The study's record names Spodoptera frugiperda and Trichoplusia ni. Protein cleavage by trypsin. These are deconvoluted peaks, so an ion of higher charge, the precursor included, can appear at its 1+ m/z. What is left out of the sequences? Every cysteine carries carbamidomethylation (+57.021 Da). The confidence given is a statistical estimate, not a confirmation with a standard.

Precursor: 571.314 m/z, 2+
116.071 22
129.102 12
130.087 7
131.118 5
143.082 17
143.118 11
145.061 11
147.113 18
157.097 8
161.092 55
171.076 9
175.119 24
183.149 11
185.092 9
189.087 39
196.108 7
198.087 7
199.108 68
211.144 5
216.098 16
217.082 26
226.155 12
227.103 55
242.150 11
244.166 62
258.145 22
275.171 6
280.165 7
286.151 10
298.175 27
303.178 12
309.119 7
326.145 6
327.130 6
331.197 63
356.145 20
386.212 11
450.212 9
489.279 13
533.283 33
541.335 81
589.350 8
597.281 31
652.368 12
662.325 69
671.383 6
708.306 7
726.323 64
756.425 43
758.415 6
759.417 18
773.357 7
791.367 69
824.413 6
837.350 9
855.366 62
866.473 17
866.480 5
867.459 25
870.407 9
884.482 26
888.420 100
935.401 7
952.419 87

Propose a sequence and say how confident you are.
SGIQSQPISPK (99%)

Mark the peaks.
ion	m/z
y1-H2O+	129.102
y1-NH3+	130.087
b2+	145.061
y1+	147.113
y2-H2O+	226.155
y2+	244.166
b3+	258.145
PIS-H2O internal	280.165
PIS internal	298.175
y3+	331.197
y5+	541.335
y6-NH3+	652.368
y7+	756.425
y8-H2O+	866.473
y8-NH3+	867.459
y8+	884.482

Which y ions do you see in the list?
y1, y2, y3, y5, y7 and y8.

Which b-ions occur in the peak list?
b2 and b3.

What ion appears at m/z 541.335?
What appears at m/z 541.335 is y5+, namely the last 5 residues (PISPK), charge 1+.

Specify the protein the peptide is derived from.
Bifunctional lysine-specific demethylase and histidyl-hydroxylase (LOC118276147, A0A9R0DEH1, Spodoptera frugiperda), residues 29 to 39 (shared; other genes: 1).